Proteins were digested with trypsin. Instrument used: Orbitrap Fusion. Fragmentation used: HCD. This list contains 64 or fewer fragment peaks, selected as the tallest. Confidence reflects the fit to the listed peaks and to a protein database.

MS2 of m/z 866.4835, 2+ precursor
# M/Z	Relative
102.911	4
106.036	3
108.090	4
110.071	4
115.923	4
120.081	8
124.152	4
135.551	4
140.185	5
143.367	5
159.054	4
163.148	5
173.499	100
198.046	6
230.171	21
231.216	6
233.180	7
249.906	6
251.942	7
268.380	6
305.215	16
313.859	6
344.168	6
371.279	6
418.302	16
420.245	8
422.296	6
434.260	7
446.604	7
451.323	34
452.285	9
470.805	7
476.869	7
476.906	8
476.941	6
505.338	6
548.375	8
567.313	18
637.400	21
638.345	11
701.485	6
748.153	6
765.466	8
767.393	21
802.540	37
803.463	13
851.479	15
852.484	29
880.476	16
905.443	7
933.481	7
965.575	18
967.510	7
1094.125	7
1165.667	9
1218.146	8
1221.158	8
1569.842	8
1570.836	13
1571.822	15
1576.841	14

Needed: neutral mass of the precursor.
1730.952 Da [(m/z − 1.00728) × 2].

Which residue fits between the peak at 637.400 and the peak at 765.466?
The observed gap, 128.066, agrees with the residue mass of glutamine (Q), 128.059.

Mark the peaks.
ion	m/z
y1	451.323
y2	637.400
y3	765.466
y4	852.484
y5	965.575
y7	1165.667
b1	452.285
b2	567.313
b3	638.345
b4	767.393
b5	880.476
b6	967.510
imm. F	120.081
intact tag	305.215

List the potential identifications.
(tmtpro)-FDAEISQWK(tmtpro)
Reliability: 99%
Close rivals: none found

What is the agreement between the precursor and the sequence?
Theory gives m/z 866.4817; the error is then +2.1 ppm.

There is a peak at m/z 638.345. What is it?
The peak at m/z 638.345 is assigned to b3, which represents the first 3 residues (FDA), charge 1+.

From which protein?
E3 SUMO-protein ligase RanBP2 (Ranbp2, Q9ERU9), residues 1882 to 1890.

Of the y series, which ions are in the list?
y1, y2, y3, y4, y5 and y7.